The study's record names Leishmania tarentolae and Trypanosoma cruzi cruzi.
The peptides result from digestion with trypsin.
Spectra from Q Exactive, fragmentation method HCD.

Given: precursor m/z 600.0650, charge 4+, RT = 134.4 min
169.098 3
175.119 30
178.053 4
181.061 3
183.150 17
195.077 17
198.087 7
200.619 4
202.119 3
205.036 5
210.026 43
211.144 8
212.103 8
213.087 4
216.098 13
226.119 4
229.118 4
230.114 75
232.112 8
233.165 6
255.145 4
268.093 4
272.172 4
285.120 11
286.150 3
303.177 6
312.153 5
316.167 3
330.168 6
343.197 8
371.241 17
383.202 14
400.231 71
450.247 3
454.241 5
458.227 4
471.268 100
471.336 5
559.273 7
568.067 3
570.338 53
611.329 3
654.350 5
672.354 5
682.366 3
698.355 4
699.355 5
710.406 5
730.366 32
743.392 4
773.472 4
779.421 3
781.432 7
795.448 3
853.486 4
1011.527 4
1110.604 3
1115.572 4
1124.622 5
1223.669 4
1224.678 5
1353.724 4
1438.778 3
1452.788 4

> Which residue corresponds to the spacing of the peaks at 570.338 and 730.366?
It works out to 160.028, which fits cysteine (C) with carbamidomethylation (residue mass 160.031).

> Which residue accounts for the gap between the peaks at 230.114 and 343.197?
Peak-to-peak difference 113.083; matches leucine or isoleucine (L/I), residue mass 113.084.

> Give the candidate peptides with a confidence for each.
TQLDTLAFLAHAAVSQC[Carbamidomethyl]VAPQR (high)

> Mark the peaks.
{"471.268": "y4", "230.114": "b2", "400.231": "y3", "570.338": "y5", "730.366": "y6", "175.119": "y1", "383.202": "y3-NH3", "216.098": "int(SQ)", "343.197": "b3", "212.103": "b2-H2O", "198.087": "int(SQ-H2O)", "559.273": "b5", "303.177": "y2", "330.168": "int(LDT)", "654.350": "b6-H2O", "672.354": "b6", "454.241": "y4-NH3", "1353.724": "b13", "458.227": "b4", "743.392": "b7", "229.118": "int(LD)", "1452.788": "b14", "226.119": "int(PQ)", "213.087": "b2-NH3", "1115.572": "y10", "200.619": "y3 2+", "169.098": "int(AP)", "202.119": "a2", "286.150": "y2-NH3"}

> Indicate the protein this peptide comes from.
Uncharacterized protein (LtaPh_0303100, A0A640K7A1, Leishmania tarentolae), residues 415 to 436.

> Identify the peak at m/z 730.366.
The m/z 730.366 peak is y6, meaning the last 6 residues (CVAPQR), charge 1+.

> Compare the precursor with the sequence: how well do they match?
Theoretical m/z = 600.0640, thus error = +1.6 ppm.

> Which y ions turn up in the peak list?
y1, y2, y3, y4, y5, y6 and y10.